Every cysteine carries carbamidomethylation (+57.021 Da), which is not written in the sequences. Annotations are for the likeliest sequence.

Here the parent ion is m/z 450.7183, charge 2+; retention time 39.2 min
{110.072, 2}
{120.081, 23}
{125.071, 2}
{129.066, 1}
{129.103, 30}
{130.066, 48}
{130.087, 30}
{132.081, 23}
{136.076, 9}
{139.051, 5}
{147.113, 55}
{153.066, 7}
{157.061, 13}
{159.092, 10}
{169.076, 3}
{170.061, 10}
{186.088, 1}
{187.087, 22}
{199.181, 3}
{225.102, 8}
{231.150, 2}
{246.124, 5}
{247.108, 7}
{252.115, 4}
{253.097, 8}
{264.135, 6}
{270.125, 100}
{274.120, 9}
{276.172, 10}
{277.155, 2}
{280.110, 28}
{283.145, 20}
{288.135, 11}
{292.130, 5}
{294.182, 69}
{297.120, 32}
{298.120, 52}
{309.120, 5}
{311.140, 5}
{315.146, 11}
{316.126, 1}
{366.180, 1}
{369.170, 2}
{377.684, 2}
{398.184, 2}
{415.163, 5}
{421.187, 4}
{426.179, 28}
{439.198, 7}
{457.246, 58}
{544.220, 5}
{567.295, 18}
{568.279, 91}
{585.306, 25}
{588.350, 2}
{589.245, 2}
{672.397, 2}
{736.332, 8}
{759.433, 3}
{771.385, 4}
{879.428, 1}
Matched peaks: 147.113 y1, 294.182 y2, 457.246 y3, 585.306 y4, 771.385 y5, 129.103 y1-H2O, 130.087 y1-NH3, 276.172 y2-H2O, 277.155 y2-NH3, 567.295 y4-H2O, 568.279 y4-NH3, 377.684 y5-NH3^2, 298.120 b2-H2O, 426.179 b3-H2O, 589.245 b4-H2O, 288.135 a2, 264.135 internal QY-CO, 283.145 internal YF-CO, 292.130 internal QY, 311.140 internal YF, 315.146 internal WQ, 439.198 internal QYF, 120.081 F immonium, 136.076 Y immonium, 159.092 W immonium
First choice: EWQYFK
Certainty: 0.99
Chemical formula: C45H57N9O11
Explained intensity: 61%
Organism: Homo sapiens
Precursor neutral mass: 899.422 Da
Order taken from the database: none

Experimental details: Sample from Homo sapiens. Digestion of the proteins employed trypsin. The data were collected using HCD fragmentation.